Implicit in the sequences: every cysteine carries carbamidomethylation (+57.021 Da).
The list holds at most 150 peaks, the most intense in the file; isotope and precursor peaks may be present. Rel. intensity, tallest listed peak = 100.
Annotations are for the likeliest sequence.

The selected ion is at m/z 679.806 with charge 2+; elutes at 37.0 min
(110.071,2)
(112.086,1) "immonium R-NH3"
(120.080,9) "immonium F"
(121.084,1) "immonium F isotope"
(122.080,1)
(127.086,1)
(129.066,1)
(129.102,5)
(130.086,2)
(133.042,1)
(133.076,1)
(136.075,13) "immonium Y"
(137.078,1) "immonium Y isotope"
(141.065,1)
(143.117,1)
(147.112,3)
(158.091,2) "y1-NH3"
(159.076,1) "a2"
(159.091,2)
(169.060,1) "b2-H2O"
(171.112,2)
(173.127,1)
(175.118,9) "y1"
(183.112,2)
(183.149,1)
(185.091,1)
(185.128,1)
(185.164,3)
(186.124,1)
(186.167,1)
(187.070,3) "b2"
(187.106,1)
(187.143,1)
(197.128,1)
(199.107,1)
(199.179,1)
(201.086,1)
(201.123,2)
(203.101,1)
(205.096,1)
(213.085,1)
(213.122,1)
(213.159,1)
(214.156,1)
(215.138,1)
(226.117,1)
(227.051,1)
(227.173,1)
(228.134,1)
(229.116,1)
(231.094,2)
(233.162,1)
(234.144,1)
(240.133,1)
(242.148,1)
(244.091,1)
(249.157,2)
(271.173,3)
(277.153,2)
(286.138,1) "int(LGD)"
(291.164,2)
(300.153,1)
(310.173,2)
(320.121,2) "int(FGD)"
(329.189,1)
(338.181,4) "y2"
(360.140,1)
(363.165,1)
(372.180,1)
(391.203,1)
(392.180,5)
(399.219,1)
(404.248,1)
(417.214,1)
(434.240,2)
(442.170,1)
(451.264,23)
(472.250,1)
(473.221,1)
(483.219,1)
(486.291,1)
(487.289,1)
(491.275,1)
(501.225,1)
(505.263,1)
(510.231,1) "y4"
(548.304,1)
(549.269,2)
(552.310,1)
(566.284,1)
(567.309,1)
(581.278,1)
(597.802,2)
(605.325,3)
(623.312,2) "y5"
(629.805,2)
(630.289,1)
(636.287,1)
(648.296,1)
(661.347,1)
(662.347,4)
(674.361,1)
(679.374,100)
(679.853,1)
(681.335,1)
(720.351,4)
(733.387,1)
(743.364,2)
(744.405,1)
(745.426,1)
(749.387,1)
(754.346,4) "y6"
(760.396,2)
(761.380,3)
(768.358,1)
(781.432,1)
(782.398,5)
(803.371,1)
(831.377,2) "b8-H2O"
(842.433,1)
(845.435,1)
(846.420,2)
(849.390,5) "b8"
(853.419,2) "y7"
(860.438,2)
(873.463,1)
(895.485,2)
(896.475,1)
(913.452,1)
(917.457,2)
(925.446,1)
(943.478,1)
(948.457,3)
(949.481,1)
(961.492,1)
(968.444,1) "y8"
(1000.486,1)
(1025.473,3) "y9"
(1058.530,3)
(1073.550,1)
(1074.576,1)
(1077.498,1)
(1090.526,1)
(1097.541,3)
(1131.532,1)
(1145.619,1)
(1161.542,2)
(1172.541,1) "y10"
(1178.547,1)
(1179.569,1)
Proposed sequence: GEFGDVMLGDYR (0.99)
Modifications: none
Elemental formula: C59H87N15O20S
Theoretical neutral mass: 1357.5973 Da
Cleavages seen: 9 of 11
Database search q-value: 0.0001
From protein: Tyrosine-protein kinase CSK (Csk, P41241)
Position in protein: 204-215
Order not fixed by the main ion series: G1-E2, G9-D10

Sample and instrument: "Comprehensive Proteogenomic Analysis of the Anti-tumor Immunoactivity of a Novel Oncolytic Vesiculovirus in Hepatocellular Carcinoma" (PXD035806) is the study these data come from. Origin (species): Mus musculus. Sample details: extract: FFPE tissue, SDS lysis, FASP trypsin digestion. Digestion: trypsin. The instrument was Orbitrap Exploris 480.